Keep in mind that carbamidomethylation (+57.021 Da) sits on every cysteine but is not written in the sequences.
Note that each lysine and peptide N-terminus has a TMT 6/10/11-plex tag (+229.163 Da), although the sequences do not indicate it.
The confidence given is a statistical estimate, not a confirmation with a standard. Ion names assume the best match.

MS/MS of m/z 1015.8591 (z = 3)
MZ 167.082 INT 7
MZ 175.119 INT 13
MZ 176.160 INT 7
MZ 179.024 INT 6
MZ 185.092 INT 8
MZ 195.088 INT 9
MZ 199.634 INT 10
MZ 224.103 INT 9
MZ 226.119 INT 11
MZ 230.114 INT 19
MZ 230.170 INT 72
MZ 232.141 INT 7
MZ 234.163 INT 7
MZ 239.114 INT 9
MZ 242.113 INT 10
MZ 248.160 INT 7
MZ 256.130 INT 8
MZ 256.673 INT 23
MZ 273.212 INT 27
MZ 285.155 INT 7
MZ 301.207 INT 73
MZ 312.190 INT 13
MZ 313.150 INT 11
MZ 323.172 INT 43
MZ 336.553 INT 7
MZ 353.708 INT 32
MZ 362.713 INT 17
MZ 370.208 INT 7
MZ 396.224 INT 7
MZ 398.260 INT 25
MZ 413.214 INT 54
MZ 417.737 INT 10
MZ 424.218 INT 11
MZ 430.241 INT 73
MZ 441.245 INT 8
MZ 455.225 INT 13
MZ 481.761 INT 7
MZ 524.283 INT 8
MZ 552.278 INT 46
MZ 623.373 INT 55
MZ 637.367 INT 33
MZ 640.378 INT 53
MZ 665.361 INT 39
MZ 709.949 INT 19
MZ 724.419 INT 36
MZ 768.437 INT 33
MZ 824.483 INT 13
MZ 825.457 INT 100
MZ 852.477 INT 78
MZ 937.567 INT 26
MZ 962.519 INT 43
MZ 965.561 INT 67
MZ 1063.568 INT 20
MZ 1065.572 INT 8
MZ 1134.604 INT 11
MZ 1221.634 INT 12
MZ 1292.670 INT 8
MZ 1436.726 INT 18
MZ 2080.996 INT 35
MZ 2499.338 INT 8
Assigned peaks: 175.119: y1, 430.241: y4, 640.378: y6, 768.437: y8, 825.457: y9, 962.519: y10, 481.761: y10(2+), 1063.568: y11, 1134.604: y12, 1221.634: y13, 1292.670: y14, 1436.726: y16, 2080.996: y24, 301.207: b1, 398.260: b2, 623.373: b4, 724.419: b5, 852.477: b6, 965.561: b7, 413.214: y4-17, 273.212: a1, 824.483: a6, 937.567: a7, 167.082: int(PS-18), 185.092: int(PS), 195.088: int(HG), 224.103: int(PSG-18), 226.119: int(PQ), 230.114: int(QT), 239.114: int(TH), 242.113: int(PSG), 256.130: int(PGT), 313.150: int(PSGA), 323.172: int(PPQ), 424.218: int(PPQT), 455.225: int(PQTQ), 552.278: int(PPQTQ), 665.361: int(PPQTQL), 230.170: whole tag
Ranked matches:
1. APPQTQLPSGASSGTGSASATHGGAPLPGTR (0.99)
Modifications: only the fixed ones
Elemental formula: C125[13C]4H210N39[15N]O45
Theoretical neutral mass: 3044.5478 Da
Intensity explained: 83%
Backbone bonds with an ion: 17 of 30
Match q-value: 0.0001
Taxon: Mus musculus
Order taken from the database: P3-Q4, P8-T15, G16-S17, G24-A25, P26-L27, P28-T30

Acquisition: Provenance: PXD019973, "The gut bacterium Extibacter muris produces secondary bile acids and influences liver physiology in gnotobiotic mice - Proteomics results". The sample is from Mus musculus. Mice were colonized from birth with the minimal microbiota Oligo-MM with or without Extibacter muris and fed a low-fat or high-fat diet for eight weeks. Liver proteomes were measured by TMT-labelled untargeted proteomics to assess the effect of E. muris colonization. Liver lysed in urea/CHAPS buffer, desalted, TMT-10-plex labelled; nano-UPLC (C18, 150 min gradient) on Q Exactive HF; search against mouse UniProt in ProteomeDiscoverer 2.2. The sample: material: liver. The proteins had been digested by trypsin. Instrument of acquisition: Q Exactive HF.